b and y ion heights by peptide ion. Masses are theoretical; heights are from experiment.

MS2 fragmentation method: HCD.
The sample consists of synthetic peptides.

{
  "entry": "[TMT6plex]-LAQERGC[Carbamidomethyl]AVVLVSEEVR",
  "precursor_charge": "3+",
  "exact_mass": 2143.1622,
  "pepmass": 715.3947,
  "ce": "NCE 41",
  "peak_list": {"175.119": [79, "y(1)"],"274.187": [100, "y(2)"],"343.254": [21, "b(1)"],"403.230": [22, "y(3)"],"414.250": [5, "b(5)^2+"],"442.761": [5, "b(6)^2+"],"522.777": [7, "b(7)^2+"],"532.273": [5, "y(4)"],"542.350": [21, "b(3)"],"558.295": [26, "b(8)^2+"],"607.829": [61, "b(9)^2+"],"619.305": [25, "y(5)"],"657.364": [74, "b(10)^2+"],"671.393": [16, "b(4)"],"713.906": [55, "b(11)^2+"],"718.373": [25, "y(6)"],"737.396": [7, "y(13)^2+"],"763.440": [19, "b(12)^2+"],"801.917": [2, "y(14)^2+"],"806.956": [10, "b(13)^2+"],"831.457": [30, "y(7)"],"871.477": [4, "b(14)^2+"],"901.465": [7, "y(16)^2+"],"930.525": [26, "y(8)"],"935.998": [4, "b(15)^2+"],"985.533": [6, "b(16)^2+"],"1029.594": [10, "y(9)"],"1100.631": [6, "y(10)"],"1115.583": [3, "b(8)"],"1214.651": [3, "b(9)"],"1260.662": [3, "y(11)"],"1313.720": [4, "b(10)"],"1317.683": [8, "y(12)"]}
}

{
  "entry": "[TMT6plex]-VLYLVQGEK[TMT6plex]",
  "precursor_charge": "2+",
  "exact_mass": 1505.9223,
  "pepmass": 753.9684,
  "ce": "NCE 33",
  "peak_list": {"329.239": [100, "b(1)"],"376.276": [48, "y(1)"],"442.323": [85, "b(2)"],"505.318": [13, "y(2)"],"562.340": [70, "y(3)"],"605.386": [100, "b(3)"],"690.398": [75, "y(4)"],"718.470": [91, "b(4)"],"789.467": [74, "y(5)"],"817.539": [63, "b(5)"],"902.551": [58, "y(6)"],"945.597": [30, "b(6)"],"1002.619": [8, "b(7)"],"1065.614": [61, "y(7)"],"1131.661": [15, "b(8)"],"1178.698": [74, "y(8)"]}
}

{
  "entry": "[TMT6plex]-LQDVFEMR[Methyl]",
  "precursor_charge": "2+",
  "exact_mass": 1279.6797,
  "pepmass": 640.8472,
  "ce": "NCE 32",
  "peak_list": {"189.135": [45, "y(1)"],"320.175": [100, "y(2)"],"343.254": [24, "b(1)"],"449.218": [3, "y(3)"],"471.313": [12, "b(2)"],"586.340": [54, "b(3)"],"596.286": [6, "y(4)"],"685.408": [24, "b(4)"],"695.354": [41, "y(5)"],"810.381": [8, "y(6)"],"832.477": [19, "b(5)"],"938.440": [15, "y(7)"],"961.519": [60, "b(6)"],"1092.560": [12, "b(7)"]}
}

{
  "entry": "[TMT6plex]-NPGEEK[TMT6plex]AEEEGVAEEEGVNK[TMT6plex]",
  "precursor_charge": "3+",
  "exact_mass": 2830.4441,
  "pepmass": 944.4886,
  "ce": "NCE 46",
  "peak_list": {"344.213": [100, "b(1)"],"376.276": [36, "y(1)"],"441.266": [6, "b(2)"],"490.319": [31, "y(2)"],"498.287": [5, "b(3)"],"557.319": [5, "b(6)^2+"],"589.387": [5, "y(3)"],"592.837": [3, "b(7)^2+"],"627.330": [12, "b(4)"],"646.409": [18, "y(4)"],"657.359": [5, "b(8)^2+"],"721.880": [5, "b(9)^2+"],"756.373": [8, "b(5)"],"775.451": [5, "y(5)"],"786.401": [5, "b(10)^2+"],"814.912": [5, "b(11)^2+"],"899.965": [2, "b(13)^2+"],"904.494": [4, "y(6)"],"1033.536": [3, "y(7)"],"1104.573": [3, "y(8)"],"1228.595": [2, "b(19)^2+"]}
}

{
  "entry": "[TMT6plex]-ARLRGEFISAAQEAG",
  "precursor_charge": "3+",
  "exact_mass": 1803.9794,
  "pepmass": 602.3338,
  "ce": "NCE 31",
  "peak_list": {"147.076": [34, "y(2)"],"276.119": [5, "y(3)"],"363.750": [2, "b(4)^2+"],"456.782": [5, "b(6)^2+"],"530.317": [3, "b(7)^2+"],"586.859": [8, "b(8)^2+"],"630.375": [10, "b(9)^2+"],"665.893": [34, "b(10)^2+"],"701.412": [93, "b(11)^2+"],"765.441": [100, "b(12)^2+"],"829.962": [75, "b(13)^2+"]}
}

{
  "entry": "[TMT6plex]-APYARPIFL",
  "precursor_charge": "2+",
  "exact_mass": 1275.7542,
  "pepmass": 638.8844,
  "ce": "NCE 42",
  "peak_list": {"132.102": [5, "y(1)"],"279.170": [33, "y(2)"],"301.207": [100, "b(1)"],"394.734": [24, "b(5)^2+"],"398.260": [9, "b(2)"],"489.307": [14, "y(4)"],"499.803": [6, "b(7)^2+"],"561.323": [63, "b(3)"],"573.337": [3, "b(8)^2+"],"632.361": [30, "b(4)"],"645.408": [5, "y(5)"],"716.445": [8, "y(6)"],"879.509": [6, "y(7)"],"976.561": [71, "y(8)"]}
}

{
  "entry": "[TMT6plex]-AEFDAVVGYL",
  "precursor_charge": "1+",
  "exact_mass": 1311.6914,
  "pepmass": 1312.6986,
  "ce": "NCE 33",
  "peak_list": {"295.165": [1, "y(2)"],"301.207": [11, "b(1)"],"430.250": [24, "b(2)"],"577.318": [11, "b(3)"],"692.345": [100, "b(4)"],"763.382": [97, "b(5)"],"862.451": [94, "b(6)"],"961.519": [40, "b(7)"],"1018.541": [24, "b(8)"],"1181.604": [9, "b(9)"]}
}

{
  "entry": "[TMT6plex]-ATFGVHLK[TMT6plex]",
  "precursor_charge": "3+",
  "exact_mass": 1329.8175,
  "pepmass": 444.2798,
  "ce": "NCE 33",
  "peak_list": {"301.207": [5, "b(1)"],"313.713": [57, "y(3)^2+"],"363.247": [2, "y(4)^2+"],"376.276": [74, "y(1)"],"391.758": [2, "y(5)^2+"],"402.255": [17, "b(2)"],"421.740": [19, "b(6)^2+"],"465.292": [1, "y(6)^2+"],"478.282": [2, "b(7)^2+"],"489.360": [100, "y(2)"],"515.816": [2, "y(7)^2+"],"549.323": [10, "b(3)"],"606.345": [86, "b(4)"],"626.419": [20, "y(3)"],"705.413": [68, "b(5)"],"842.472": [3, "b(6)"]}
}